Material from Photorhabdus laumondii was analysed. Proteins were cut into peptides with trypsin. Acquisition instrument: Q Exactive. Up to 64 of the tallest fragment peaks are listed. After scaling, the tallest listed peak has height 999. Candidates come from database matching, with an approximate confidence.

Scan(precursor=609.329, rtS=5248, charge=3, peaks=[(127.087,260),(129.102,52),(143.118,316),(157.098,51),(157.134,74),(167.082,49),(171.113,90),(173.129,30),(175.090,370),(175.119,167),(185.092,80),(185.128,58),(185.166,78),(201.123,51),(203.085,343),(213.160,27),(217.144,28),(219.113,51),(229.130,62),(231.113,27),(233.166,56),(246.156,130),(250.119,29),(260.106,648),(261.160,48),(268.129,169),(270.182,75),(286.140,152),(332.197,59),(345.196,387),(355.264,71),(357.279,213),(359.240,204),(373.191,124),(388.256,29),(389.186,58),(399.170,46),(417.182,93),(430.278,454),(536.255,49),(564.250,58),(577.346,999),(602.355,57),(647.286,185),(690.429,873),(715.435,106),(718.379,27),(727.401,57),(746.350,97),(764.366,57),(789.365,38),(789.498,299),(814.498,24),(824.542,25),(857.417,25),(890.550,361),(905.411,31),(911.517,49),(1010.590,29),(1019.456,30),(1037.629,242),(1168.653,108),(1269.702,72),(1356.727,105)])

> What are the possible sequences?
- AMGIPSTMFTVIFAIAR (confidence 0.99)

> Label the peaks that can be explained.
y1 at 175.119, y2 at 246.156, y3 at 359.240, y4 at 430.278, y5 at 577.346, y6 at 690.429, y7 at 789.498, y8 at 890.550, y10 at 1168.653, y11 at 1269.702, y12 at 1356.727, y13++ at 727.401, b2 at 203.085, b3 at 260.106, b4 at 373.191, b8 at 789.365, y2-NH3 at 229.130, a2 at 175.090, a4 at 345.196, int. GI-CO at 143.118, int. PS-CO at 157.098, int. AI-CO at 157.134, int. PS-H2O at 167.082, int. GI at 171.113, int. TV-CO at 173.129, int. PS at 185.092, int. AI at 185.128, int. VI-CO at 185.166, int. TV at 201.123, int. VI at 213.160, int. FA at 219.113, int. IF-CO at 233.166, int. IF at 261.160, int. PST-H2O at 268.129, int. PST at 286.140, int. IFA at 332.197, int. PSTM at 417.182, int. PSTMF at 564.250